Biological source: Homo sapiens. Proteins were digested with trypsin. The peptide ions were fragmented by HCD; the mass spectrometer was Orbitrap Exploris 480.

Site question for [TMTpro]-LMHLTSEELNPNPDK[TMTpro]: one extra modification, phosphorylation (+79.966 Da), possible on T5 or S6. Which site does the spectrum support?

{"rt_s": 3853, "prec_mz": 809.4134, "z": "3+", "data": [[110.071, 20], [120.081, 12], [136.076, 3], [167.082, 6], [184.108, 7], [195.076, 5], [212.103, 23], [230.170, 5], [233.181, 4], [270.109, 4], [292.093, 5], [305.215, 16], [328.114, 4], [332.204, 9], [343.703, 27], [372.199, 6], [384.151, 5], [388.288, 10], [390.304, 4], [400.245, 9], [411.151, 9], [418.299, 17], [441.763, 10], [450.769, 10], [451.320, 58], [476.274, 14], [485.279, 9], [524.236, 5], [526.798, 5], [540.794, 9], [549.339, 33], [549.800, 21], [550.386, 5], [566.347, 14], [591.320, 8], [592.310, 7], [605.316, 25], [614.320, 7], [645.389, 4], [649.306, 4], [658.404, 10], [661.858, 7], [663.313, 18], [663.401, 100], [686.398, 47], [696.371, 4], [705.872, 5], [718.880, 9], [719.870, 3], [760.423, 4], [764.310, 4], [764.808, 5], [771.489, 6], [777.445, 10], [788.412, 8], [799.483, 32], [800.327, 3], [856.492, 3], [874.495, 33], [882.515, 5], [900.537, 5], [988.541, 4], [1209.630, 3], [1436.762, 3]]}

The ion evidence from b5++ at 450.769 and b5 at 900.537 matches a modified S6 and not a modification on T5. The site is S6: [TMTpro]-LMHLTS[Phospho]EELNPNPDK[TMTpro].

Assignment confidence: 0.95
Competing matches: [TMTpro]-LMHLT[Phospho]SEELNPNPDK[TMTpro] 0.05
Identified fragments (best match): H immonium (110.07), internal NP-CO (184.11), internal NP (212.10), tag ion (305.22), y3++ (332.20), b3++ (343.70), a1 (390.30), b4++ (400.25), b1 (418.30), b5-H2O++ (441.76), b5++ (450.77), y1 (451.32), b6-H3PO4++ (485.28), b2 (549.34), b7-H3PO4++ (549.80), y2 (566.35), b8-H3PO4++ (614.32), y3-H2O (645.39), a3 (658.40), b8++ (663.31), y3 (663.40), b3 (686.40), y4-NH3 (760.42), a4 (771.49), y4 (777.45), b4 (799.48), y5-H2O (856.49), y5 (874.50), b5-H2O (882.52), b5 (900.54), y6 (988.54)